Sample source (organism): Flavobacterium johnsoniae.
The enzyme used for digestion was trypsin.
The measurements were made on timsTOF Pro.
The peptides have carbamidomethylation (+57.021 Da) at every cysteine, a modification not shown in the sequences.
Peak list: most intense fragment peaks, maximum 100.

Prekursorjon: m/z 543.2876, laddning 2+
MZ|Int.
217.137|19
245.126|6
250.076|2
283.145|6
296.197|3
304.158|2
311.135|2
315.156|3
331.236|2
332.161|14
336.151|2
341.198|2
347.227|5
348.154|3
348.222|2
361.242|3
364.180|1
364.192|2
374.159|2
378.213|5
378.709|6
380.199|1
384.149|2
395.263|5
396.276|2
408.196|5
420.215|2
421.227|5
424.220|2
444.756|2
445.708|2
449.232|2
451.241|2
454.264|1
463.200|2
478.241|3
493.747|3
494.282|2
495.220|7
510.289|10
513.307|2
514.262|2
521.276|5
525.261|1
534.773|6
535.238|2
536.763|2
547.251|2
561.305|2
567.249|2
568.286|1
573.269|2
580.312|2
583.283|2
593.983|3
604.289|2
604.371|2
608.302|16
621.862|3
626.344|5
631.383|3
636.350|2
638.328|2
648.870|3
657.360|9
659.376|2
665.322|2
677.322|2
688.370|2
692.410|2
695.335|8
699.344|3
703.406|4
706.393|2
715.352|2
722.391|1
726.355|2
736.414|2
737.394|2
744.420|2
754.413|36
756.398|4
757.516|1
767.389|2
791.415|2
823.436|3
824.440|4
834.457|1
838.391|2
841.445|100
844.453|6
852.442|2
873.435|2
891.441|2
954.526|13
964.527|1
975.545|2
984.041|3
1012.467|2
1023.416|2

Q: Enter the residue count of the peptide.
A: Length: 9 residues.

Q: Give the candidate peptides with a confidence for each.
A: MISPFYLSK (confidence 0.99)

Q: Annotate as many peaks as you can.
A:
- a2, 217.137
- int. PF, 245.126
- b3, 332.161
- y3, 347.227
- y7++, 421.227
- int. FYL, 424.220
- int. SPFY, 495.220
- y4, 510.289
- int. PFYL, 521.276
- precursor-NH3++, 534.773
- y5, 657.360
- y6-H2O, 736.414
- y6-NH3, 737.394
- y6, 754.413
- y7-H2O, 823.436
- a7, 824.440
- y7, 841.445
- b7, 852.442
- y8, 954.526